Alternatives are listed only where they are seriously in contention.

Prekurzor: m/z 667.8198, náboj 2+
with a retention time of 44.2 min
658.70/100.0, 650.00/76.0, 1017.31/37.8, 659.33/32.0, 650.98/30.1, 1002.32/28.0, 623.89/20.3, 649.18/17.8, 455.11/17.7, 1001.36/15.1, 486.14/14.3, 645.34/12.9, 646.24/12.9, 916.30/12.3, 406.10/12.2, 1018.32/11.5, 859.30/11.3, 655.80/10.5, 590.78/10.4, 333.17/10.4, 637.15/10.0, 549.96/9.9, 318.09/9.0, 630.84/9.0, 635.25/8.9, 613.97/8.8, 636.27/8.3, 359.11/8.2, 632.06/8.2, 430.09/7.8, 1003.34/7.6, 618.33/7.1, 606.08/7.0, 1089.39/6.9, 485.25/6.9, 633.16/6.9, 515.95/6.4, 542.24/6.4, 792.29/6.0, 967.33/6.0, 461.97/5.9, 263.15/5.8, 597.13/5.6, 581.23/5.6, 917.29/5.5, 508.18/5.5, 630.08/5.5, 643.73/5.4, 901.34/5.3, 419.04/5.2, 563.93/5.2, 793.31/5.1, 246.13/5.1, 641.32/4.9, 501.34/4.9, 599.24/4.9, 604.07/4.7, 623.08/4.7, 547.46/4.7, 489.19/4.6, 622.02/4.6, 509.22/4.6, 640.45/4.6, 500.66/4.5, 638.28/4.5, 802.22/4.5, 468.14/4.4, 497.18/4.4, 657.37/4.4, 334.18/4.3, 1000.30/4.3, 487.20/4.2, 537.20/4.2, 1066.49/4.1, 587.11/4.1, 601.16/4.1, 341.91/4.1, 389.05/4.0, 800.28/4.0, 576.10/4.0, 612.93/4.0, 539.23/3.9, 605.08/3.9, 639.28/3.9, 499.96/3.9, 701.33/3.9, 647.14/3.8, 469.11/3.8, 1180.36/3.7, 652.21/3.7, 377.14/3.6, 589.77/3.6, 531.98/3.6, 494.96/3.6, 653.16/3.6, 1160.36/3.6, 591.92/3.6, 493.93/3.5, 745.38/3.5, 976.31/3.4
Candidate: VW(diox)TGGGDEAALAR (0.90)
Mods: dioxidation on W2; Chemical formula: C56H87N17O21; Precursor mass error: -0.9 ppm; Intensity explained: 26%; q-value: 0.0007; Measured neutral mass: 1333.625 Da; Order not fixed by the main ion series: V1-W2, D7-E8
Interpreted peaks:
  246.13 y2+
  318.09 b2+
  359.11 y3+
  419.04 b3+
  501.34 y5+
  658.70 p-H2O++
  745.38 y7+
  802.22 y8+
  859.30 y9+
  916.30 y10+
  917.29 y10+ iso1
  976.31 b10+
  1017.31 y11+
  1018.32 y11+ iso1
  1089.39 b11+
  1160.36 b12+

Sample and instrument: This one is from Escherichia coli. Recorded for this sample: method: C18 nanoLC, Orbitrap Fusion Lumos, positive mode, DDA CID. The proteins were cleaved with trypsin. Spectra were acquired by CID fragmentation. Fragment masses are of low resolution, good to about 0.5 m/z.